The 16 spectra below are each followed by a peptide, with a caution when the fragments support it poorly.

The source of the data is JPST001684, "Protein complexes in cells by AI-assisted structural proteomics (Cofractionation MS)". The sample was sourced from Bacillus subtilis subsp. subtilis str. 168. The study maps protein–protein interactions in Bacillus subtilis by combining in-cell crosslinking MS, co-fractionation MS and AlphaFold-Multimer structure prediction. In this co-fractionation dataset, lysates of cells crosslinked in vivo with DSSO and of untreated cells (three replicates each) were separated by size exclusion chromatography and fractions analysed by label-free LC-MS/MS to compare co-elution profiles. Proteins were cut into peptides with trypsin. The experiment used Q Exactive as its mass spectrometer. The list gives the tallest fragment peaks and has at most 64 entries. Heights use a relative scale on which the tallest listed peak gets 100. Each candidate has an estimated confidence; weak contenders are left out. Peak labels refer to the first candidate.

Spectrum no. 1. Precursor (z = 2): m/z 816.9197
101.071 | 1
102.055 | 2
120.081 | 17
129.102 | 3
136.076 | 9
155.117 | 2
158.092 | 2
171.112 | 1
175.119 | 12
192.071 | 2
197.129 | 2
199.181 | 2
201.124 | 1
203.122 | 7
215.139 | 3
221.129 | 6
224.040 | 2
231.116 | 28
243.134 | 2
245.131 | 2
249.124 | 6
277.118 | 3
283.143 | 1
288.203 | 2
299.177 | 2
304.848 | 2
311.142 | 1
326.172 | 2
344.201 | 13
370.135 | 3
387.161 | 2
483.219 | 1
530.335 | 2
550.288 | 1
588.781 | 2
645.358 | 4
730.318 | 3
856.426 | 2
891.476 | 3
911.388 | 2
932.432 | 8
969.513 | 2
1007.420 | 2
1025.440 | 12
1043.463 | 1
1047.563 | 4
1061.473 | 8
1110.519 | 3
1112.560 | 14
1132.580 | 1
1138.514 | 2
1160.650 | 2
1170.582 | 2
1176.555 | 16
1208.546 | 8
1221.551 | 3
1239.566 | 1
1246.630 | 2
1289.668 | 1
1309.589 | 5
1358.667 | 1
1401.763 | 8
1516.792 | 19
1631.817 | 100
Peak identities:
175.119,y1 +R
856.426,y7
969.513,y8 +L
1132.580,y9 +Y
1401.763,y11 +RL
1516.792,y12 +D
387.161,b3 +DDR
158.092,y1-17
370.135,b3-17
483.219,b4-17
1631.817,precursor
120.081,imm(F)
136.076,imm(Y)
Interpretation: DDRLYLFYTGNVR with an M+1 precursor
How sure: 90%
Alternative assignments: none close
Theoretical neutral mass: 1630.8104 Da; Cleavages seen: 7 of 12; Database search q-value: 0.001

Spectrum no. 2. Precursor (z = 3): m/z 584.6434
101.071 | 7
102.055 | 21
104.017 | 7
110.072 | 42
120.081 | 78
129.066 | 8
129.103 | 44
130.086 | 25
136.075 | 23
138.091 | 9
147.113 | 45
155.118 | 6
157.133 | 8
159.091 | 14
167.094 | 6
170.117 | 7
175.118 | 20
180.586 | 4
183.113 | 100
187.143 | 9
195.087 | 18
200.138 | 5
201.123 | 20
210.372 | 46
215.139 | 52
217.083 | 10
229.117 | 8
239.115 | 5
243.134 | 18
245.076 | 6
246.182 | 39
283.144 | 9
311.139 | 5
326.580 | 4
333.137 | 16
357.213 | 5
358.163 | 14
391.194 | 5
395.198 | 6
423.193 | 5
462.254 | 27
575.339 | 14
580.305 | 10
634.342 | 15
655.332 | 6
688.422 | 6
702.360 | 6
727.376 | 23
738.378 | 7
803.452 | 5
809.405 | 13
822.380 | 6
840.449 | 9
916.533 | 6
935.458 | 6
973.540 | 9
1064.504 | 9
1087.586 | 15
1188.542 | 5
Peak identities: -
Interpretation: no peptide assigned

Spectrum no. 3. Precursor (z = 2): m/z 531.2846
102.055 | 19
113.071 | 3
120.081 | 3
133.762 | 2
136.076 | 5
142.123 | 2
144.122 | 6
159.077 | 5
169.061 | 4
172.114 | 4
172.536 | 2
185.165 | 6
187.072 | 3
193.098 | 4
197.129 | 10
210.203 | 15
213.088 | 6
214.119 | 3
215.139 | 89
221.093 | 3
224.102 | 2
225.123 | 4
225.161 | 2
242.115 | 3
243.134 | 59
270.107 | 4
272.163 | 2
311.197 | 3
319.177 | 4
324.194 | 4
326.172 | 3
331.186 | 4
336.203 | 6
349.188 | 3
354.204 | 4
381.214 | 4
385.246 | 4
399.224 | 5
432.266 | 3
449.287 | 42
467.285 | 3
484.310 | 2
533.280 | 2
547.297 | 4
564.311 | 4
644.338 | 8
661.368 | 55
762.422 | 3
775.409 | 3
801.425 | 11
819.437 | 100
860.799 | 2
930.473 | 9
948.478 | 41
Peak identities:
336.203,y2 +FR(+14.02)
449.287,y3 +L
564.311,y4 +D
661.368,y5 +P
331.186,y5^2+
762.422,y6 +T
819.437,y7 +G
948.478,y8 +E
243.134,b2 +IE
319.177,y2-17
432.266,y3-17
644.338,y5-17
801.425,y7-18
930.473,y8-18
225.123,b2-18
215.139,a2
272.163,a3
159.077,internal GT
169.061,internal EG-18
187.072,internal EG
213.088,internal PD
326.172,internal PDL
102.055,imm(E)
120.081,imm(F)
Interpretation: IEGTPDLFR(+14.02)
How sure: 90%
Alternative assignments: none close
Theoretical neutral mass: 1060.5553 Da; Precursor error: -0.6 ppm; Cleavages seen: 7 of 8; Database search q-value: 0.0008

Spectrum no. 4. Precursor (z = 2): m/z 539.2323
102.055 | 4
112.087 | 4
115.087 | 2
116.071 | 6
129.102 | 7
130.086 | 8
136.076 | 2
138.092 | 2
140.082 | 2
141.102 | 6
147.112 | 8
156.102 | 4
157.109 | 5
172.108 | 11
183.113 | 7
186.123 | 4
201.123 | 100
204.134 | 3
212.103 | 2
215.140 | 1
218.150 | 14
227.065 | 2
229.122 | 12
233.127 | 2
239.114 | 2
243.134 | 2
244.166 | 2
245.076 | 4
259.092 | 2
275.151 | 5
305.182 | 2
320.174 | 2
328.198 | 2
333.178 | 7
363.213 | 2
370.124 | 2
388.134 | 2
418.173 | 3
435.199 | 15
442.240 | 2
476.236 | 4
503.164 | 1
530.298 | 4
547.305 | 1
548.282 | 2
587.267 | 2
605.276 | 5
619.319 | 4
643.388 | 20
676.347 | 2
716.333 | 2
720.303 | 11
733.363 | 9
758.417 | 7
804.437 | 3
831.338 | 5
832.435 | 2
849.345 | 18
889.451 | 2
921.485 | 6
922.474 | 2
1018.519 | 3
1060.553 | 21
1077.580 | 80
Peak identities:
147.112,y1 +K
218.150,y2 +A
333.178,y3 +D
476.236,y4 +E(+14.02)
605.276,y5 +E
720.303,y6 +D
849.345,y7 +E
129.102,y1-18
130.086,y1-17
587.267,y5-18
831.338,y7-18
201.123,a2
370.124,internal DEE(+14.02)-18
388.134,internal DEE(+14.02)
503.164,internal DEE(+14.02)D
102.055,imm(E)
Interpretation: DLEDEE(+14.02)DAK
How sure: 80%
Alternative assignments: DLEDE(+14.02)EDAK (5%)
Too few site-determining ions to place the modification firmly.

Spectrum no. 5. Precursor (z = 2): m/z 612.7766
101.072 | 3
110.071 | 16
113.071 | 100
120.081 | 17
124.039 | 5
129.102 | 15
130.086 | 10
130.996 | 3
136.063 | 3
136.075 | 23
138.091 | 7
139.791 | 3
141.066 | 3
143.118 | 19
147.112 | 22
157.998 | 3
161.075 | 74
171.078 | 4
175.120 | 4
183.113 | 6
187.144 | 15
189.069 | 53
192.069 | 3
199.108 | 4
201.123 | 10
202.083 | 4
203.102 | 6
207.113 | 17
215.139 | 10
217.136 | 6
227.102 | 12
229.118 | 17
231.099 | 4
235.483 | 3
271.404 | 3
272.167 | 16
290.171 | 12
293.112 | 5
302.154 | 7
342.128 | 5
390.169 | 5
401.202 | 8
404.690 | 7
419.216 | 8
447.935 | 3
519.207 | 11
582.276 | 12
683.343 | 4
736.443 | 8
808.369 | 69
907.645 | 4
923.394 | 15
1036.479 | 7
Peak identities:
147.112,y1 +K
290.171,y2 +E(+14.02)
419.216,y3 +E
582.276,y4 +Y
808.369,y6 +PE
404.690,y6^2+
923.394,y7 +D
1036.479,y8 +L
189.069,b2 +GM
302.154,b3 +L
129.102,y1-18
130.086,y1-17
401.202,y3-18
161.075,a2
199.108,internal PE-28
201.123,internal LD-28
227.102,internal PE
229.118,internal LD
293.112,internal EY
342.128,internal DPE
519.207,internal PEYE
136.075,imm(Y)
Interpretation: GMLDPEYEE(+14.02)K
How sure: 90%
Alternative assignments: none close
Theoretical neutral mass: 1223.5380 Da; Precursor error: +0.5 ppm; Cleavages seen: 7 of 9; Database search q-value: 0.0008

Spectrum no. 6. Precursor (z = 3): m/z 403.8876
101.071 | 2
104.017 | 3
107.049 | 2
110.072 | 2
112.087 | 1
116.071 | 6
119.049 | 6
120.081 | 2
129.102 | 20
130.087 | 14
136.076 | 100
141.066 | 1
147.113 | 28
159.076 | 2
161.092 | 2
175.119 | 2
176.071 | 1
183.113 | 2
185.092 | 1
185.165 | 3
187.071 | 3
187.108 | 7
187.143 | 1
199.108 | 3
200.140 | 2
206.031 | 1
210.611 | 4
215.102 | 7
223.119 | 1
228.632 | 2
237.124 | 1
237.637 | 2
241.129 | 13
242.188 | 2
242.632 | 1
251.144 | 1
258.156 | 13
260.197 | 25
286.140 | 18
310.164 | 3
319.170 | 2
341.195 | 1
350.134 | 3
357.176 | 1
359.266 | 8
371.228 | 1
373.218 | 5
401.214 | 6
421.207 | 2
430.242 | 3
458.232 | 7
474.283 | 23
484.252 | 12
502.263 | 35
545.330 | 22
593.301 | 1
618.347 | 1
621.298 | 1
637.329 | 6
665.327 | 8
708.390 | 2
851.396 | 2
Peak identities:
147.113,y1 +K
260.197,y2 +I
359.266,y3 +V
545.330,y5 +AD
708.390,y6 +Y
258.156,b2 +TR
401.214,b3 +E(+14.02)
502.263,b4 +T
665.327,b5 +Y
851.396,b7 +AD
129.102,y1-18
130.087,y1-17
242.188,y2-18
241.129,b2-17
484.252,b4-18
242.632,b4-18^2+
373.218,a3
637.329,a5
159.076,internal AD-28
187.071,internal AD
187.108,internal DV-28
215.102,internal DV
286.140,internal ADV
350.134,internal YAD
112.087,imm(R-17)
136.076,imm(Y)
Interpretation: TRE(+14.02)TYADVIK
How sure: 85%
Alternative assignments: none close
Theoretical neutral mass: 1208.6401 Da; Precursor error: +0.7 ppm; Cleavages seen: 7 of 9; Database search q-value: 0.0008

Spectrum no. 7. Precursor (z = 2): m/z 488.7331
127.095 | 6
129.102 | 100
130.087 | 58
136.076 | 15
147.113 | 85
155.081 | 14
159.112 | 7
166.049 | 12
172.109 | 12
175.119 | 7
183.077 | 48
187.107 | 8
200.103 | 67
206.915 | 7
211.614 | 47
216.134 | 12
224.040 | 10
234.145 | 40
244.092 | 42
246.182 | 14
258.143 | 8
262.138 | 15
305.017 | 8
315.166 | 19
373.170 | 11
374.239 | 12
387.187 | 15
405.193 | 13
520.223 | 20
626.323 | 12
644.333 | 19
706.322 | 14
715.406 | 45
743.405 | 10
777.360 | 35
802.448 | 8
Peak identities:
147.113,y1 +K
262.138,y2 +D
405.193,y3 +E(+14.02)
520.223,y4 +D
706.322,y6 +SV
777.360,y7 +A
200.103,b2 +AQ
129.102,y1-18
130.087,y1-17
387.187,y3-18
183.077,b2-17
172.109,a2
159.112,internal SV-28
187.107,internal SV
258.143,internal ASV
373.170,internal ASVD
Interpretation: AQASVDE(+14.02)DK
How sure: 75%
Alternative assignments: AQASVDED(+14.02)K (10%)
Too few site-determining ions to place the modification firmly.

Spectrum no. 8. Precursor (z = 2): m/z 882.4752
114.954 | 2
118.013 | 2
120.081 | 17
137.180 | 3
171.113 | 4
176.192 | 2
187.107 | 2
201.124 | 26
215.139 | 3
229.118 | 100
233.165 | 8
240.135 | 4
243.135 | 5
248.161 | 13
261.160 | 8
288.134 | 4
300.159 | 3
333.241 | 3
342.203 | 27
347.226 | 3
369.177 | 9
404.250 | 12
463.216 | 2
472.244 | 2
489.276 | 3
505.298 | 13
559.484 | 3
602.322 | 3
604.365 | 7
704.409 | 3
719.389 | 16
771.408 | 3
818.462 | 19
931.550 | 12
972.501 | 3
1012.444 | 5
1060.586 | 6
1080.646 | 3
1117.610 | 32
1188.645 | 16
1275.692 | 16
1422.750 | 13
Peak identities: -
Interpretation: no peptide assigned

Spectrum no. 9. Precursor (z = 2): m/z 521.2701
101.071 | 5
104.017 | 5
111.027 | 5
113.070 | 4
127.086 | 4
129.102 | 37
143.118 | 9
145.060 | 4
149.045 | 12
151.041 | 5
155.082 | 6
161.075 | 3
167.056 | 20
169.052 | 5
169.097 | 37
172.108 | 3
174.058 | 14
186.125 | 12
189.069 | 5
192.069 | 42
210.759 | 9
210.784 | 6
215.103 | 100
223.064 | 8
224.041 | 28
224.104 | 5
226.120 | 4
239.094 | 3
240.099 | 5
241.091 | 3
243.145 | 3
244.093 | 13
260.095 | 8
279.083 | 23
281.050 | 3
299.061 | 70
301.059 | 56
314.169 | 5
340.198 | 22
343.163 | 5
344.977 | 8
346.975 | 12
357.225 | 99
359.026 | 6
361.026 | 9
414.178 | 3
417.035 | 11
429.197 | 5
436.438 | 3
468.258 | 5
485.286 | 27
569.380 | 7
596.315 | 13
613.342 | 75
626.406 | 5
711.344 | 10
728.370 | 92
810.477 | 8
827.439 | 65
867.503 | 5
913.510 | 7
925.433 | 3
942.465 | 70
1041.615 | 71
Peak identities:
357.225,y3 +PAR(+14.02)
485.286,y4 +Q
243.145,y4^2+
613.342,y5 +Q
728.370,y6 +D
827.439,y7 +V
942.465,y8 +D
215.103,b2 +VD
314.169,b3 +V
429.197,b4 +D
172.108,y1-17
340.198,y3-17
468.258,y4-17
596.315,y5-17
711.344,y6-17
925.433,y8-17
169.097,internal PA
226.120,internal QP
244.093,internal DQ
343.163,internal VDQ
101.071,imm(Q)
Interpretation: VDVDQQPAR(+14.02)
How sure: 90%
Alternative assignments: none close
Theoretical neutral mass: 1040.5251 Da; Precursor error: +0.6 ppm; Cleavages seen: 6 of 8; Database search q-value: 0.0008

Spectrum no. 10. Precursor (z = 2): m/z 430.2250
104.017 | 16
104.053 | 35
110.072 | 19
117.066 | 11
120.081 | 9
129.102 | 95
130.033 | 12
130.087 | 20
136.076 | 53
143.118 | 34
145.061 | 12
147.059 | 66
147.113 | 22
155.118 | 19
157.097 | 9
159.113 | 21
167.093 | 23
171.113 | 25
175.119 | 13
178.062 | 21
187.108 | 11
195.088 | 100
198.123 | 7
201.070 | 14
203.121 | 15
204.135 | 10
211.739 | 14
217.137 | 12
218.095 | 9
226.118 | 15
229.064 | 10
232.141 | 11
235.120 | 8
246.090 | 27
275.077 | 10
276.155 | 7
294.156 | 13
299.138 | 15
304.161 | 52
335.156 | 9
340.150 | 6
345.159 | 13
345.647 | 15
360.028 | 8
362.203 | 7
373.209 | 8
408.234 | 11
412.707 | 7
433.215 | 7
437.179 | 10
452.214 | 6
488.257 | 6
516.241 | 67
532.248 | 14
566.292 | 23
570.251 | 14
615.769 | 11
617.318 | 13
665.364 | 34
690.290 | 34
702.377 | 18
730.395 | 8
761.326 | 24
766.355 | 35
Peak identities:
147.113,y1 +K
204.135,y2 +G
362.203,y4 +GT
566.292,y6 +GF
665.364,y7 +V
195.088,b2 +GH
294.156,b3 +V
129.102,y1-18
130.087,y1-17
187.108,y2-17
167.093,a2
110.072,imm(H)
120.081,imm(F)
Interpretation: GHVGFGTGK
How sure: 99%
Alternative assignments: none close
Theoretical neutral mass: 858.4348 Da; Precursor error: +0.8 ppm; Cleavages seen: 5 of 8; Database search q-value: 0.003

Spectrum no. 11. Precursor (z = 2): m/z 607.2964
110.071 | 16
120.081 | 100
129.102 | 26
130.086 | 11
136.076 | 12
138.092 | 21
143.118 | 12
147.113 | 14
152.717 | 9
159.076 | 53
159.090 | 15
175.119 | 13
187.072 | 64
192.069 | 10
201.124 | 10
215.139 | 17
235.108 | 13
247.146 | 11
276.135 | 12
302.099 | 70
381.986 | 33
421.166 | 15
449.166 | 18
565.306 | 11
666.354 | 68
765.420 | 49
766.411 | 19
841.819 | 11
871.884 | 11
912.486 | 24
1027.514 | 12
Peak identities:
565.306,y4
666.354,y5 +T
765.420,y6 +V
912.486,y7 +F
1027.514,y8 +D
187.072,b2 +DA
302.099,b3 +D
449.166,b4 +F
159.076,a2
201.124,internal VT
276.135,internal QF
120.081,imm(F)
Interpretation: DADFVTTQFR(+14.02)
How sure: 45%
Alternative assignments: none close

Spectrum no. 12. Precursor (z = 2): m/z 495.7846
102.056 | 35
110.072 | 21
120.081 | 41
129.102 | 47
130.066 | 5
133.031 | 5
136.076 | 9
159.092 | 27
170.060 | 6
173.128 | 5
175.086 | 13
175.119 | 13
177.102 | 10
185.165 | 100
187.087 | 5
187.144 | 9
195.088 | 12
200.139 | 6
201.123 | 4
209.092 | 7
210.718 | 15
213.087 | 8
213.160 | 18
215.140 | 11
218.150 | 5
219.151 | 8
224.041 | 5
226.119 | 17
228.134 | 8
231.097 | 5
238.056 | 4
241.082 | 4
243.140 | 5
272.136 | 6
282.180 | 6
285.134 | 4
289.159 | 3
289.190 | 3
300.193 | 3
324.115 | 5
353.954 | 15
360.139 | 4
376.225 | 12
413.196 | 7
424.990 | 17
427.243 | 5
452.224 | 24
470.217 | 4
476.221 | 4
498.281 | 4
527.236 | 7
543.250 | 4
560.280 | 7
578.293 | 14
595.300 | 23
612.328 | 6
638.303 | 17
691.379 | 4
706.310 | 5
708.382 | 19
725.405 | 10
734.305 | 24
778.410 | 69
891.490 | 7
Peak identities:
218.150,y2 +AK
289.190,y3 +A
578.293,y5 +W(+15.99)S
691.379,y6 +I
778.410,y7 +S
891.490,y8 +I
213.160,b2 +VI
300.193,b3 +S
129.102,y1-18
200.139,y2-18
201.123,y2-17
560.280,y5-18
282.180,b3-18
185.165,a2
159.092,imm(W)
Interpretation: VISIW(+15.99)SAAK
How sure: 75%
Alternative assignments: none close

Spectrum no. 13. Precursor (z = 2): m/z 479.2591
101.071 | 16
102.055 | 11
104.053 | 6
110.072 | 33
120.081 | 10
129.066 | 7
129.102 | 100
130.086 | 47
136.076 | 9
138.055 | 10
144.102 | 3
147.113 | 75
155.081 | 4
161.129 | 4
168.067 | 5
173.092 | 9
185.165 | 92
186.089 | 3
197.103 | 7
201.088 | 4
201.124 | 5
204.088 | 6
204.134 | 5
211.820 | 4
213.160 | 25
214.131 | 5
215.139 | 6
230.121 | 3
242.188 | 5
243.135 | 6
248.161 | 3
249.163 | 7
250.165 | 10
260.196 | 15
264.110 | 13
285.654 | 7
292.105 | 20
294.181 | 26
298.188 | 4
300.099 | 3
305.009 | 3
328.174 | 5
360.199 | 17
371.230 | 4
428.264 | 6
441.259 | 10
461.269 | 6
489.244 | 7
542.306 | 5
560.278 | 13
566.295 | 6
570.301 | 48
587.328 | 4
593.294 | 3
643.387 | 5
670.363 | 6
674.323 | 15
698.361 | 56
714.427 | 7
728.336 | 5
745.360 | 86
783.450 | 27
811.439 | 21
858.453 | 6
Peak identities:
360.199,y3 +GNR(+14.02)
489.244,y4 +E
560.278,y5 +A
674.323,y6 +N
745.360,y7 +A
858.453,y8 +I
213.160,b2 +VI
728.336,y7-17
185.165,a2
102.055,imm(E)
Interpretation: VIANAEGNR(+14.02)
How sure: 70%
Alternative assignments: VIANAE(+14.02)GNR (15%)
Too few site-determining ions to place the modification firmly.

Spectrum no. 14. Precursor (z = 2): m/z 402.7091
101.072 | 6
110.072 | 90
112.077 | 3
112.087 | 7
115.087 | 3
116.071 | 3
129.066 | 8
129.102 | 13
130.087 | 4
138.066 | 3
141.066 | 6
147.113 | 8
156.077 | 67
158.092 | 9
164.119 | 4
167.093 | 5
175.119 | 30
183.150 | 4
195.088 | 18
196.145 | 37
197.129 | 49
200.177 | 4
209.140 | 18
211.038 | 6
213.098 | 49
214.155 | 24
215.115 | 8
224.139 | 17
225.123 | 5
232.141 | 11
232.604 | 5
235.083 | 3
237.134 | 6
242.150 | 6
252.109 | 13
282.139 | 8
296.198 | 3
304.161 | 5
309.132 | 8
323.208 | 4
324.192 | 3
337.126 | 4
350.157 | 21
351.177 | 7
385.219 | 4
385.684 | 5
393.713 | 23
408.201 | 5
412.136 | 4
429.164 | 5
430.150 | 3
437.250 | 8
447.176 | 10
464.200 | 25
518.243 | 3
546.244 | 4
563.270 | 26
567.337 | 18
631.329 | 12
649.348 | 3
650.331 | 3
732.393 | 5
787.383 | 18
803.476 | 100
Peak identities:
156.077,y1 +H
213.098,y2 +G
350.157,y3 +H
464.200,y4 +N
232.604,y4^2+
563.270,y5 +V
282.139,y5^2+
242.150,b2 +QL
649.348,b6
138.066,y1-18
195.088,y2-18
447.176,y4-17
546.244,y5-17
224.139,b2-18
225.123,b2-17
323.208,b3-18
324.192,b3-17
437.250,b4-18
631.329,b6-18
101.072,a1
214.155,a2
252.109,internal NH
309.132,internal NHG
351.177,internal VNH
408.201,internal VNHG
110.072,imm(H)
Interpretation: QLVNHGH
How sure: 99%
Alternative assignments: none close
Theoretical neutral mass: 803.4038 Da; Precursor error: -0.2 ppm; Cleavages seen: 5 of 6; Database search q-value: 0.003

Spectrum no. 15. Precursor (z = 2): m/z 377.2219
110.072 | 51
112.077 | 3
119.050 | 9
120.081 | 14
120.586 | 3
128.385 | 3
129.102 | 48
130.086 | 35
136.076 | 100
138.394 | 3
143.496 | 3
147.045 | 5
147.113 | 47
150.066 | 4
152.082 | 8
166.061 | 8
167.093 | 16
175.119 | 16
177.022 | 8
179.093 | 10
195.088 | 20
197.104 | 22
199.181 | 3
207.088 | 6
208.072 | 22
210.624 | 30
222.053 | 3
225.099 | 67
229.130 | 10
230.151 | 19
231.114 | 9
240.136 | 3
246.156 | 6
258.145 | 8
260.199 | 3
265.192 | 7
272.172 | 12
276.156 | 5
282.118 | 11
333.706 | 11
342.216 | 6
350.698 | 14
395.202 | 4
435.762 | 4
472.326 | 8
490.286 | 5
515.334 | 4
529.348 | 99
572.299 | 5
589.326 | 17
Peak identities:
246.156,y2 +GR(+14.02)
472.326,y4 +LI
529.348,y5 +G
333.706,y6^2+ +H
225.099,b2 +SH
282.118,b3 +G
395.202,b4 +L
229.130,y2-17
342.216,y3-17
207.088,b2-18
197.104,a2
110.072,imm(H)
Interpretation: SHGLIGR(+14.02)
How sure: 55%
Alternative assignments: none close

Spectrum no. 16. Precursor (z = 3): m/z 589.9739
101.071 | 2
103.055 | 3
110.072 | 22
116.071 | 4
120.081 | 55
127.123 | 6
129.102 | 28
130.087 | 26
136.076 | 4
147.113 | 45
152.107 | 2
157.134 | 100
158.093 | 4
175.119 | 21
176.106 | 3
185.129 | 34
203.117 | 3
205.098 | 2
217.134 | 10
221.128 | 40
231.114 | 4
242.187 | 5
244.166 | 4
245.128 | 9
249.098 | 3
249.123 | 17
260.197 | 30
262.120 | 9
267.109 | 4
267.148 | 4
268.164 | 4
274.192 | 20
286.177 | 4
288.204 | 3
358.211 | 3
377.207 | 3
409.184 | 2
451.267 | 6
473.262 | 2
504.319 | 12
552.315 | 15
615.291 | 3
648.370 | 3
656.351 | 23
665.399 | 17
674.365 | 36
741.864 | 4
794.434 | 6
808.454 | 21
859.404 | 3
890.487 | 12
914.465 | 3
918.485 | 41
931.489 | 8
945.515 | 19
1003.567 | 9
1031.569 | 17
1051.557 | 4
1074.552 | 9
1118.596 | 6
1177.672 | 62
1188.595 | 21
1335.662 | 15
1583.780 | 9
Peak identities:
175.119,y1 +R
288.204,y2 +L
451.267,y3 +Y
552.315,y4 +T
665.399,y5 +L
808.454,y6 +E(+14.02)
945.515,y7 +H
473.262,y7^2+
1074.552,y8 +E
1188.595,y9 +N
1335.662,y10 +F
741.864,y11^2+ +F
1583.780,y12 +T
185.129,b2 +AL
286.177,b3 +T
158.093,y1-17
648.370,y5-17
268.164,b3-18
157.134,a2
221.128,internal TF-28
231.114,internal TF-18
249.098,internal EH-18
249.123,internal TF
262.120,internal FN
267.109,internal EH
409.184,internal FFN
110.072,imm(H)
120.081,imm(F)
136.076,imm(Y)
Interpretation: ALTFFNEHE(+14.02)LTYLR
How sure: 90%
Alternative assignments: none close
Theoretical neutral mass: 1766.8992 Da; Precursor error: +0.4 ppm; Cleavages seen: 12 of 13; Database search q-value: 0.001